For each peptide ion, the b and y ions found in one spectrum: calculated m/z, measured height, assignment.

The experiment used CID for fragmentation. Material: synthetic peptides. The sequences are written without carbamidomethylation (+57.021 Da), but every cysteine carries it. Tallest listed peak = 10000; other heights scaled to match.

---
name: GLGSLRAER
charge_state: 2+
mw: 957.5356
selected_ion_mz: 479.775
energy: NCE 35
mzs: [171.113, 175.119, 228.134, 266.154, 304.162, 315.166, 322.696, 366.212, 375.199, 394.722, 428.250, 531.300, 584.352, 644.384, 655.389, 731.416, 784.431, 788.437]
intensities: [900, 4700, 400, 200, 500, 400, 600, 800, 3301, 1899, 200, 300, 1600, 200, 800, 200, 10000, 500]
ion: ["b2", "y1", "b3", "y4^2", "y2", "b4", "y5^2", "y6^2", "y3", "y7^2", "b5", "y4", "b6", "y5", "b7", "y6", "b8", "y7"]

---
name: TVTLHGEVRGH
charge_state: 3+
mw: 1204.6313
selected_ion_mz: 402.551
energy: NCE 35
mzs: [201.123, 234.638, 327.670, 369.199, 452.741, 503.265, 552.314, 654.332]
intensities: [600, 500, 500, 100, 400, 10000, 200, 300]
ion: ["b2", "y4^2", "y6^2", "y3", "y8^2", "y9^2", "b5", "y6"]

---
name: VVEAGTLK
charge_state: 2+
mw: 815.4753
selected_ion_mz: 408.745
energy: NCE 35
mzs: [199.144, 328.187, 359.211, 399.224, 418.266, 489.303, 618.346, 717.414]
intensities: [3101, 400, 200, 800, 400, 1000, 10000, 600]
ion: ["b2", "b3", "y7^2", "b4", "y4", "y5", "y6", "y7"]

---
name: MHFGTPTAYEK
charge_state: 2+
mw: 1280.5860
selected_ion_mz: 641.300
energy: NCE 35
mzs: [269.107, 416.175, 439.219, 473.197, 510.256, 574.244, 575.780, 708.356, 809.404, 843.382, 866.425, 1006.445, 1013.494, 1135.488, 1150.553]
intensities: [4199, 2600, 100, 100, 100, 800, 3000, 1700, 500, 200, 4299, 500, 10000, 300, 200]
ion: ["b2", "b3", "y3", "b4", "y4", "b5", "y10^2", "y6", "y7", "b8", "y8", "b9", "y9", "b10", "y10"]

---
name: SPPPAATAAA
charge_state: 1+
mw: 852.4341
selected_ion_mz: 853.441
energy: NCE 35
mzs: [450.235, 521.272, 572.304, 622.320, 669.357, 693.357, 764.394, 766.409]
intensities: [300, 1000, 200, 700, 10000, 2600, 4800, 500]
ion: ["b5", "b6", "y7", "b7", "y8", "b8", "b9", "y9"]

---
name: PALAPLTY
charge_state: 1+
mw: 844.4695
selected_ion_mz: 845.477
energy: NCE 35
mzs: [282.181, 283.129, 353.218, 450.271, 493.266, 563.355, 564.303, 664.403, 677.387]
intensities: [600, 1000, 1400, 400, 10000, 1700, 1801, 3601, 300]
ion: ["b3", "y2", "b4", "b5", "y4", "b6", "y5", "b7", "y6"]

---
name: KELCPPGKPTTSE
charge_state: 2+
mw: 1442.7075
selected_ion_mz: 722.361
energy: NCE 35
mzs: [258.145, 336.140, 371.229, 457.235, 531.260, 534.241, 537.250, 605.318, 628.312, 648.834, 658.314, 662.336, 782.387, 816.410, 910.482, 913.463, 1073.493, 1108.582, 1186.577, 1315.620]
intensities: [500, 200, 400, 400, 2600, 2300, 100, 300, 300, 600, 500, 300, 200, 1100, 2900, 10000, 1000, 200, 800, 500]
ion: ["b2", "y3", "b3", "y9^2", "b4", "y5", "y10^2", "b11^2", "b5", "b12^2", "y12^2", "y6", "b7", "y8", "b8", "y9", "y10", "b10", "y11", "y12"]

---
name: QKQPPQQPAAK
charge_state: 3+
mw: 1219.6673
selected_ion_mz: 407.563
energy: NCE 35
mzs: [193.113, 290.166, 354.195, 386.240, 418.735, 482.764, 514.298, 537.788]
intensities: [2222, 1111, 2222, 10000, 4443, 1111, 6665, 1111]
ion: ["b3^2", "b5^2", "b6^2", "y4", "y8^2", "y9^2", "y5", "b10^2"]